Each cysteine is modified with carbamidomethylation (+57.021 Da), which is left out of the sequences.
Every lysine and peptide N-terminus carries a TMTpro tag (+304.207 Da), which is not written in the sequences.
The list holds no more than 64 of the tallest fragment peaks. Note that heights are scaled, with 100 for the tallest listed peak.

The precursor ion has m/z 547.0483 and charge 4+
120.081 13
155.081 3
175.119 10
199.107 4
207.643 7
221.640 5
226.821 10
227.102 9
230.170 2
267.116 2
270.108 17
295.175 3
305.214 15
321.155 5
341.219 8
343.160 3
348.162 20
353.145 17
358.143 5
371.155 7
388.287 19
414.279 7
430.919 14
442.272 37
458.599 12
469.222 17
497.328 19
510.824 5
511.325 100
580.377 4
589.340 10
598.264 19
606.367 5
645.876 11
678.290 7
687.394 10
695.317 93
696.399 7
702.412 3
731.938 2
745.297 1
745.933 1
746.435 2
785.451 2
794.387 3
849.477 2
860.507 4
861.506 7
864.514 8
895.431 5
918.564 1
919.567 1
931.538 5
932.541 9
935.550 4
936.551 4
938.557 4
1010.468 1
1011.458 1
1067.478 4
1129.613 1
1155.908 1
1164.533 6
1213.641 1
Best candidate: HFKPGDTVPEMYR [confident, 99%]
Chemical formula: C87[13C]14H155N21[15N]4O26S | Calculated mass: 2184.1647 Da | Error: -0.3 ppm | Share of listed intensity explained: 76% | Bond coverage: 11 of 12 | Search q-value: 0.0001 | Precursor neutral mass: 2184.164 Da | Stretches of unproven order: M11-Y12
Annotation:
511.325 → b3²⁺
695.317 → y5
442.272 → b1
348.162 → y5²⁺
598.264 → y4
469.222 → y3
270.108 → int. PGD
305.214 → tag ion
430.919 → b6³⁺
120.081 → Imm-F
645.876 → b6²⁺
175.119 → y1
589.340 → b2
687.394 → b7-H2O²⁺
227.102 → int. PE
341.219 → b3³⁺
371.155 → int. PGDT
414.279 → a1
696.399 → b7²⁺
678.290 → y5-NH3
1164.533 → y10
358.143 → int. PEM
321.155 → y2-NH3
221.640 → b1²⁺
895.431 → y7
580.377 → int. FK
199.107 → int. PE-CO
1067.478 → y9
794.387 → y6
155.081 → int. PG
295.175 → b2²⁺
702.412 → int. KPGD
785.451 → b9-H2O²⁺
746.435 → b8²⁺ M+1
745.933 → b8²⁺
1010.468 → y8

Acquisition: The enzyme used for digestion was trypsin. Instrument = Orbitrap Fusion Lumos.